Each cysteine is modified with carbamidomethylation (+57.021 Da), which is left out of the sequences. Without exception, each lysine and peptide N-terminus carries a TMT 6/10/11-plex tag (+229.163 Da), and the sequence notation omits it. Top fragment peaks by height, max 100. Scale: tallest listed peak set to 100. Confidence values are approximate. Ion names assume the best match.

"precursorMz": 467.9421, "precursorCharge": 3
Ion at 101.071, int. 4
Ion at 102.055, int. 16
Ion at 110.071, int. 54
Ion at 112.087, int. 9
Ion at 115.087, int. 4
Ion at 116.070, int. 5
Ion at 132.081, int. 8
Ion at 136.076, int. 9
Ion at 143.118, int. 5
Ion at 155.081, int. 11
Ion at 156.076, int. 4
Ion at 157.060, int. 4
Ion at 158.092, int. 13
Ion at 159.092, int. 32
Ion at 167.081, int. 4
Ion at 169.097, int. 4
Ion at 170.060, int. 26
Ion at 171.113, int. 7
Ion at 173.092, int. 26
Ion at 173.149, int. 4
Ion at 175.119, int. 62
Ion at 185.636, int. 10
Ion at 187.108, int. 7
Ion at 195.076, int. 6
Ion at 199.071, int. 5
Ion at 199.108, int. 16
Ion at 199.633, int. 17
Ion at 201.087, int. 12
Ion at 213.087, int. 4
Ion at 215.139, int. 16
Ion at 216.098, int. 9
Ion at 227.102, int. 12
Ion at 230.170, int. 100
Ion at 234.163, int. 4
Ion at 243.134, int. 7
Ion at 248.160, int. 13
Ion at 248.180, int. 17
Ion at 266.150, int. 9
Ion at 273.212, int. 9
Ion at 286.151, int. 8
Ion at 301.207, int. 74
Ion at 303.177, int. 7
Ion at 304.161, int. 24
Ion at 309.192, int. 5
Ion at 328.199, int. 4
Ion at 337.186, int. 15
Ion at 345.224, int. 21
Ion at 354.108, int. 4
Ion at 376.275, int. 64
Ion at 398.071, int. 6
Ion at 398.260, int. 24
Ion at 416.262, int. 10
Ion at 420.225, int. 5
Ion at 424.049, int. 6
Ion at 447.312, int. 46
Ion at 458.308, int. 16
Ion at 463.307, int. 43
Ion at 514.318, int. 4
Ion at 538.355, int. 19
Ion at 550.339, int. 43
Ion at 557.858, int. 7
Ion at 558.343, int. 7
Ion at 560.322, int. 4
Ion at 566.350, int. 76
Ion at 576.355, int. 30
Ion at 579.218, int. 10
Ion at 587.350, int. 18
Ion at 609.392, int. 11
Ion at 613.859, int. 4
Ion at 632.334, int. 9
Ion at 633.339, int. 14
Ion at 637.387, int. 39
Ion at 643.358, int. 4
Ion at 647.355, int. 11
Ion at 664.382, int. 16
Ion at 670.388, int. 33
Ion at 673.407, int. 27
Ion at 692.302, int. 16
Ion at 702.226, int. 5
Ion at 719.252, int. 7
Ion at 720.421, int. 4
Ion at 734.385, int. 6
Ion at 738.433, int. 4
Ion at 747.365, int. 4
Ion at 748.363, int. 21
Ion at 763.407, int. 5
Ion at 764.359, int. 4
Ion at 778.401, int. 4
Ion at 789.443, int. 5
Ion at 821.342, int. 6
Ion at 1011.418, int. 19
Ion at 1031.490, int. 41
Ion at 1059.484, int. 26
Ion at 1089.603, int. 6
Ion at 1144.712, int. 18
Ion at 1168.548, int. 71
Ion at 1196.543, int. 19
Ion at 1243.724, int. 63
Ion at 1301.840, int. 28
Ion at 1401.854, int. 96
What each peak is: 376.275 y1 | 463.307 y2 | 550.339 y3 | 664.382 y4 | 301.207 b1 | 398.260 b2 | 566.350 b4 | 637.387 b5 | 738.433 b6 | 647.355 y4-NH3 | 720.421 b6-H2O | 273.212 a1 | 538.355 a4 | 609.392 a5 | 266.150 internal PPA | 337.186 internal PPAA | 230.170 cleaved tag
Candidates, best first:
* APPAATNSSK, 99%
Modifications: only the fixed ones
Calculated monoisotopic mass: 1400.8029 Da
Backbone bonds with an ion: 8 of 9
Protein match: Nucleolar transcription factor 1 (UBTF, P17480)
Location: 550-559
Precursor neutral mass: 1400.804 Da
Order not shown by the fragments: P3-A4

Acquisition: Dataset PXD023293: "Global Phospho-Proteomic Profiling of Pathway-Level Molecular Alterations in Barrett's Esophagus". The sample derives from Homo sapiens. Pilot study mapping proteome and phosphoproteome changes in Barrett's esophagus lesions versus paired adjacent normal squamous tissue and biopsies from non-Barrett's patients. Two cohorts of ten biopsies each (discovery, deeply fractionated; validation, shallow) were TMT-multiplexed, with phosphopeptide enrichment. Sample conditions: material: esophageal biopsy; multiplexed: Barrett's esophagus, paired adjacent normal and non-Barrett's control biopsies. The digesting enzyme was trypsin. Run on Q Exactive HF-X. The software merged each recognised isotope cluster into one peak at charge 1.